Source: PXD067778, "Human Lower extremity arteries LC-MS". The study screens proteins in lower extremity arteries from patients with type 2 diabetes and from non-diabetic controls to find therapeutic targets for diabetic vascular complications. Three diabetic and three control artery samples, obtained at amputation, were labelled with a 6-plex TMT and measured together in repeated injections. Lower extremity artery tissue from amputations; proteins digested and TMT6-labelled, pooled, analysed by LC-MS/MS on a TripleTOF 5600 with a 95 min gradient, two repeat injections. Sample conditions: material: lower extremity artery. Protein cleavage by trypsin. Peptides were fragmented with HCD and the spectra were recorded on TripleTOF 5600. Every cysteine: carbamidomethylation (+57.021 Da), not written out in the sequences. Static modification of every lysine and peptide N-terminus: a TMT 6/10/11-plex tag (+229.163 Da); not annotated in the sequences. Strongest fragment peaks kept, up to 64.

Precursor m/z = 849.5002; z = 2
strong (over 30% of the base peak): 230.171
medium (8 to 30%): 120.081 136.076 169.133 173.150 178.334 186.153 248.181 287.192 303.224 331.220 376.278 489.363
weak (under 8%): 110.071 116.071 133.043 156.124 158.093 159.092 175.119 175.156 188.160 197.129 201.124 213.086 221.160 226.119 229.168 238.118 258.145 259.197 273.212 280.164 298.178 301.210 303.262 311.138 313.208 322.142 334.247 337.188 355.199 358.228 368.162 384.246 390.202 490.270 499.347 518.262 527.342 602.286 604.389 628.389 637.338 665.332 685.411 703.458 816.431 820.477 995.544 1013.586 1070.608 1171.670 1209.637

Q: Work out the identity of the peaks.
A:
  376.28 y(1) +K
  489.36 y(2) +L
  604.39 y(3) +D
  703.46 y(4) +V
  1013.59 y(6) +YF
  1070.61 y(7) +G
  1171.67 y(8) +T
  331.22 b(1) +T
  527.34 b(3) +PV
  628.39 b(4) +T
  685.41 b(5) +G
  995.54 b(7) +YF
  1209.64 b(9) +VD
  303.22 a(1)
  499.35 a(3)
  258.15 internal VTG
  280.16 internal PVT-H2O
  298.18 internal PVT
  322.14 internal TGY
  355.20 internal PVTG
  368.16 internal GYF
  518.26 internal PVTGY
  665.33 internal PVTGYF
  120.08 Imm-F
  136.08 Imm-Y
  230.17 intact tag

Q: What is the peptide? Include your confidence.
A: TPVTGYFVDLK (confidence 99%)

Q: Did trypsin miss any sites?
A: No missed cleavages.

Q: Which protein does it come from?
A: Myomesin-1 (MYOM1, P52179), residues 1068 to 1078.